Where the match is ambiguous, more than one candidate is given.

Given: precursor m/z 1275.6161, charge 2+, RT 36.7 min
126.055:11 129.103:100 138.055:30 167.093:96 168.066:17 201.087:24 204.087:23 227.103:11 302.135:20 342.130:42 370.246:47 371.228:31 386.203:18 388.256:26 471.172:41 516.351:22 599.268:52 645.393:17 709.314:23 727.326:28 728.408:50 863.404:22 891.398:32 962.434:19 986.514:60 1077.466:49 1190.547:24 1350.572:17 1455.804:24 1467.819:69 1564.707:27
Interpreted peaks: 388.256 is y3; 516.351 is y4; 645.393 is y5; 986.514 is y8; 201.087 is b2; 302.135 is b3; 891.398 is b7; 962.434 is b8; 1077.466 is b9; 1190.547 is b10; 1350.572 is b11; 1564.707 is b13; 129.103 is y1-H2O; 370.246 is y3-H2O; 371.228 is y3-NH3; 863.404 is a7; 342.130 is int PED; 386.203 is int EKQ; 471.172 is int PEDE; 599.268 is int PEDEK; 727.326 is int PEDEKQ
Leading candidate: AETFTFH(+57.02)ADIC(+57.02)TLPEDEKQIK - 0.70; other - 0.30

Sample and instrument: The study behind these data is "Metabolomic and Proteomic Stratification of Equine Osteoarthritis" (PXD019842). This one is from Equus caballus. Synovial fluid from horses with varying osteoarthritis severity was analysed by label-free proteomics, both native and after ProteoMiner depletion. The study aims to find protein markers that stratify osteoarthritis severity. The digesting enzyme was trypsin. Spectrometer: Q Exactive.